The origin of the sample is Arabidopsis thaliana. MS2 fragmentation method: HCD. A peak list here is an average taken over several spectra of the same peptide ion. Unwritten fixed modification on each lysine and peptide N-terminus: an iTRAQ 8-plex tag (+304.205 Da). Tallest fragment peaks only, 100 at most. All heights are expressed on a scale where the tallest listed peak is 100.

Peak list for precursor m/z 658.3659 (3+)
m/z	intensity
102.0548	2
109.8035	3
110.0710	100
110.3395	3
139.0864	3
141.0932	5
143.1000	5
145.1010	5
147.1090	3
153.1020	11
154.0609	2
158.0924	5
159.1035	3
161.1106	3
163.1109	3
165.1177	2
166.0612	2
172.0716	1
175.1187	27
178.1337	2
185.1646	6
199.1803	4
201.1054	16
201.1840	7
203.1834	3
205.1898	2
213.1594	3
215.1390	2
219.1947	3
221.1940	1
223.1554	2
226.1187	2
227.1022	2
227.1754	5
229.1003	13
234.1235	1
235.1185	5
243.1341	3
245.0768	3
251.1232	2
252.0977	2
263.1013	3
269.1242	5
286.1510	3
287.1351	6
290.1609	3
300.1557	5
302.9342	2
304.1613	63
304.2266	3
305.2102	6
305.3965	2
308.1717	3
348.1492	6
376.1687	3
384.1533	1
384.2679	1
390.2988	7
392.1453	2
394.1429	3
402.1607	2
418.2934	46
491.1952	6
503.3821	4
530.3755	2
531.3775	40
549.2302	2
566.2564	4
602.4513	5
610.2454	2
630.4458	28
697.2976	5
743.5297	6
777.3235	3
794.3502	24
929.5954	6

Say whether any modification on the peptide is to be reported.
No modification to report.

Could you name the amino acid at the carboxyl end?
R, that is, arginine.

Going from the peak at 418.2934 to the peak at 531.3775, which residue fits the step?
Gap of 113.0841 observed, consistent with residue mass 113.0841 for leucine or isoleucine (L/I).

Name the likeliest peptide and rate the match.
ILVIEGLHPMFDER
Assignment confidence: high, 99%

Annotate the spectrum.
102.05 (imm E), 110.07 (imm H), 158.09 (y1-NH3), 175.12 (y1), 185.16 (int. LV-CO), 201.11 (int. PM-CO), 213.16 (int. LV), 215.14 (int. IE-CO), 229.10 (int. PM), 235.12 (int. HP), 243.13 (int. IE), 245.08 (int. DE), 263.10 (int. FD), 286.15 (y2-H2O), 287.14 (y2-NH3), 300.16 (int. IEG), 304.16 (y2), 305.21 (whole tag), 308.17 (int. GLH), 376.17 (int. PMF), 390.30 (a1), 392.15 (int. FDE), 394.14 (int. MFD), 402.16 (y3-NH3), 418.29 (b1), 491.20 (int. PMFD), 503.38 (a2), 531.38 (b2), 549.23 (y4-NH3), 566.26 (y4), 602.45 (a3), 630.45 (b3), 697.30 (y5), 743.53 (b4), 777.32 (y6-NH3), 794.35 (y6), 929.60 (b6)

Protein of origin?
Phosphoribulokinase, chloroplastic (At1g32060, P25697), residues 166 to 179.

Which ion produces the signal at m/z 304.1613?
The ion at m/z 304.1613 is y2, corresponding to the last 2 residues (ER), charge 1+.